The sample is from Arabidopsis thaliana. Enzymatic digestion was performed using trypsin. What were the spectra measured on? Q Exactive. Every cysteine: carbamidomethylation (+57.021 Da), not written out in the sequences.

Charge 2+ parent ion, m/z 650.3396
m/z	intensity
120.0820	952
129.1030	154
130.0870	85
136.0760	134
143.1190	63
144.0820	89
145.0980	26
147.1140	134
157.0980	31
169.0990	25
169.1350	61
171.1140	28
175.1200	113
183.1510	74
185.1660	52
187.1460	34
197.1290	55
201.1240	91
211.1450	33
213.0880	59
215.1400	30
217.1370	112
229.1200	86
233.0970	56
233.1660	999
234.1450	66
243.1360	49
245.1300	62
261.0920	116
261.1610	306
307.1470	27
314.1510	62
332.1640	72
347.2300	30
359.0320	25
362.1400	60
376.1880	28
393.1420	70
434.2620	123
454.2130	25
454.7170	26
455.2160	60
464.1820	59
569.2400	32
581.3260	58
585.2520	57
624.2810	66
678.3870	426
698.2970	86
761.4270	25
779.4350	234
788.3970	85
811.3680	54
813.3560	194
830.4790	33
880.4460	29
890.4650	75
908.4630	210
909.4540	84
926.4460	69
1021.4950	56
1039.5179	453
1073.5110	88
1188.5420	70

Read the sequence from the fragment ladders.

For the precursor at m/z 650.3396 in charge state 2+, the neutral mass is 1298.665 Da.

The y series is read from the C-terminus and starts from water plus a proton (19.018):
y1 147.1140: +128.0962 = K
y2 234.1450: +87.0310 = S
y3 347.2300: +113.0850 = L/I
y4 434.2620: +87.0320 = S
y5 581.3260: +147.0640 = F
y6 678.3870: +97.0610 = P
y7 779.4350: +101.0480 = T
y8 908.4630: +129.0280 = E
y9 1039.5179: +131.0549 = M
From the final y ion to the full peptide (MH+): 260.15 = a gap (could be F + L/I, in either order)

That gives (260.15 Da)METPFSLSK; these steps do not settle the rest. I and L are not distinguished.

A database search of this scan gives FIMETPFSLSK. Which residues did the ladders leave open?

FI weighs 260.152, for the gap of 260.15.
Whole peptide: calculated 1298.658 Da, measured 1298.665.

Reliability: almost certain
Interpreted peaks: imm(F) at 120.0820 | y1-H2O at 129.1030 | y1-NH3 at 130.0870 | y1 at 147.1140 | internal-SL at 201.1240 | internal-ME-CO at 233.0970 | a2 at 233.1660 | y2 at 234.1450 | internal-PF at 245.1300 | internal-ME at 261.0920 | b2 at 261.1610 | internal-PFS-H2O at 314.1510 | internal-PFS at 332.1640 | y3 at 347.2300 | internal-MET at 362.1400 | y4 at 434.2620 | y5 at 581.3260 | y6 at 678.3870 | y7-H2O at 761.4270 | y7 at 779.4350 | y8-H2O at 890.4650 | y8 at 908.4630 | y9-H2O at 1021.4950 | y9 at 1039.5179